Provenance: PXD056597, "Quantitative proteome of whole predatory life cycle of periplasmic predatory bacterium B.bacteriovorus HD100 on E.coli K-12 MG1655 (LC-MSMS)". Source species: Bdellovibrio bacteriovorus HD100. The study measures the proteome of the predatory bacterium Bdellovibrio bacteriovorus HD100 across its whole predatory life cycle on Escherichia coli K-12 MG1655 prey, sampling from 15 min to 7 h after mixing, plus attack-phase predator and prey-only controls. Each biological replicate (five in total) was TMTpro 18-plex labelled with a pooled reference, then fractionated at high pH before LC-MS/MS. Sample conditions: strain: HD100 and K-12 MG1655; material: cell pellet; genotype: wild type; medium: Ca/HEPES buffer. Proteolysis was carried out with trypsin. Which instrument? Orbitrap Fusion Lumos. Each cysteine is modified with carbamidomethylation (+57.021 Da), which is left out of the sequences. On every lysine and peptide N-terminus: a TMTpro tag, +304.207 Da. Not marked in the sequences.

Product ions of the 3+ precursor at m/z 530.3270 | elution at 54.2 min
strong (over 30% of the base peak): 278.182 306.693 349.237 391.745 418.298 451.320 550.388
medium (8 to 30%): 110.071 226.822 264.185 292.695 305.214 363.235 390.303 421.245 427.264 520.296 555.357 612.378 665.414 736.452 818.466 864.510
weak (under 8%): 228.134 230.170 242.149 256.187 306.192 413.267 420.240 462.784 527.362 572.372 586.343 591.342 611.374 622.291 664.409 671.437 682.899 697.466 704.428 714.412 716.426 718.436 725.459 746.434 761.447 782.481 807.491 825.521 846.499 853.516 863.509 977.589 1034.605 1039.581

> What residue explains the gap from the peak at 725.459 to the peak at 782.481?
Here the gap is 57.022, a match for glycine (G) with its residue mass of 57.021.

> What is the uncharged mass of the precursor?
It is 1587.959 Da, since (m/z − 1.00728) × 3 gives that value.

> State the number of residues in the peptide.
It contains 10 residues.

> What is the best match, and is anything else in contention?
#1 IHGLGAADVK, secure

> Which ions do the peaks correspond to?
b(3)^2 at 306.693 | b(5)^2 at 391.745 | y(1) at 451.320 | b(2)^2 at 278.182 | b(1) at 418.298 | y(2) at 550.388 | y(3) at 665.414 | b(8)^2 at 520.296 | b(6)^2 at 427.264 | y(4) at 736.452 | b(4)^2 at 363.235 | b(2) at 555.357 | b(3) at 612.378 | a(1) at 390.303 | y(6) at 864.510 | Imm-H at 110.071 | tag ion at 305.214 | b(7)^2 at 462.784 | y(5) at 807.491 | a(2) at 527.362 | y(9)^2 at 586.343 | b(5) at 782.481 | b(4) at 725.459 | int. GLG at 228.134 | b(8) at 1039.581 | a(4) at 697.466 | int. LGA at 242.149 | b(6) at 853.516 | y(6)-18 at 846.499 | y(7) at 977.589 | y(4)-18 at 718.436 | a(6) at 825.521